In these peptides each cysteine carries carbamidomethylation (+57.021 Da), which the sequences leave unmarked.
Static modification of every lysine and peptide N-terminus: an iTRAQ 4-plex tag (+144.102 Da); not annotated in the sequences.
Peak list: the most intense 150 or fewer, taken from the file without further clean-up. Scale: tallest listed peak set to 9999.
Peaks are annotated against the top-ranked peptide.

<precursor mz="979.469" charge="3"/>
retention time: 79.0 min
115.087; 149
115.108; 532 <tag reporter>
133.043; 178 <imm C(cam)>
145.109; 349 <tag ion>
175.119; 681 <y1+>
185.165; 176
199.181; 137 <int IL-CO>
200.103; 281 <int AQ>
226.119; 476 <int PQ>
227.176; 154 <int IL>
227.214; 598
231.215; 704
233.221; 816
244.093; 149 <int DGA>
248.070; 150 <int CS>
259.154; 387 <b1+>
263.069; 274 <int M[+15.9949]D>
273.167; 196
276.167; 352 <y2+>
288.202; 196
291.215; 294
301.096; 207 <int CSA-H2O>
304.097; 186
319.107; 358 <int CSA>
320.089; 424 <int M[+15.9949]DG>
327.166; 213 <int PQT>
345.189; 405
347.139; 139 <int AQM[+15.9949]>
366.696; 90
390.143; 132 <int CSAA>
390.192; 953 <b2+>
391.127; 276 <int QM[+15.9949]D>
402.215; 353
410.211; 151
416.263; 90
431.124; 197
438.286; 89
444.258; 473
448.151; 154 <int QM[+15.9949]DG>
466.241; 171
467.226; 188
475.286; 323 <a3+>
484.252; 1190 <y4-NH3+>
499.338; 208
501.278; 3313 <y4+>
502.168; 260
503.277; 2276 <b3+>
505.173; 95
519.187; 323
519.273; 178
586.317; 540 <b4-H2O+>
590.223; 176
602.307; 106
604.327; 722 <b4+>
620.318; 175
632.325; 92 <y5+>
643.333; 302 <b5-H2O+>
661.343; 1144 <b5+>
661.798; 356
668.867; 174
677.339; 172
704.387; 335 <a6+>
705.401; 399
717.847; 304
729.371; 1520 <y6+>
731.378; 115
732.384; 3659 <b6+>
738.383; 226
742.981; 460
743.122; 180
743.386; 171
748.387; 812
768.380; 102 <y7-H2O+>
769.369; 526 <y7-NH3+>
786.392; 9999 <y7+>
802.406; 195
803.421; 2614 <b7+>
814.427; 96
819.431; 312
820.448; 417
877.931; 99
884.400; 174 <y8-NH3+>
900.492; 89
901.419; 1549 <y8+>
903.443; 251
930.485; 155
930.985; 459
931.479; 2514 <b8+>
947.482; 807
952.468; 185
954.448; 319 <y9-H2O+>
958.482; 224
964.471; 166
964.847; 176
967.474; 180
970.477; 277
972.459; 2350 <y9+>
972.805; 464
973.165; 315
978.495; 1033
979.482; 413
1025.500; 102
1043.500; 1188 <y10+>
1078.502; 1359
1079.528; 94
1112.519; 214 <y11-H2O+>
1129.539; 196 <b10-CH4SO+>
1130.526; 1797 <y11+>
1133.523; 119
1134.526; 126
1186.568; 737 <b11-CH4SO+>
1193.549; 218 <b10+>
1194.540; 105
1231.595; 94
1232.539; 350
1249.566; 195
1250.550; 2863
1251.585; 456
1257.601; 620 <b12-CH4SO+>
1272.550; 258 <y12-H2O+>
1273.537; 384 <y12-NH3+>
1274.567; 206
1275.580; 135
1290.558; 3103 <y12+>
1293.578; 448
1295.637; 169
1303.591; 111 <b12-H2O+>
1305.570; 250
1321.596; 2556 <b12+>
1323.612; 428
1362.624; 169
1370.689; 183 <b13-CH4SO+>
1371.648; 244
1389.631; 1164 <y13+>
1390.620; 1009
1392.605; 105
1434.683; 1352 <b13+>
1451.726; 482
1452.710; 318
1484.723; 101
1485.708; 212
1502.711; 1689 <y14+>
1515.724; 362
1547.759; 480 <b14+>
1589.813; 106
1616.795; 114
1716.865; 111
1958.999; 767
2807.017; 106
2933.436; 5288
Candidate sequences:
- NMITGAAQM[+15.9949]DGAILVCSAADGPMPQTR - almost certain
Modified residues: oxidation on M9; Monoisotopic mass: 2935.3782 Da; Explained intensity: 64%; Order not shown by the fragments: M9-D10, G11-A12, P24-Q25

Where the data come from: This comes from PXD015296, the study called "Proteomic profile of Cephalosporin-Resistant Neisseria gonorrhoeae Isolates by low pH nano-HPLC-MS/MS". Organism: Neisseria gonorrhoeae. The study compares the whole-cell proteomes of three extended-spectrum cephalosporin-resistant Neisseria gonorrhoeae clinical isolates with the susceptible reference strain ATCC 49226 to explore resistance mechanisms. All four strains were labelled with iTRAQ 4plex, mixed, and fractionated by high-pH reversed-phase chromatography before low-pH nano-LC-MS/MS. Sample details: material: cells; medium: GC agar; time: 20 h growth; extract: whole-cell lysate, tryptic peptides; itraq channels: reference strain ATCC 49226 (114) and three cephalosporin-resistant clinical isolates (115, 116, 117). The protease used was trypsin. Mass spectrometer: Q Exactive.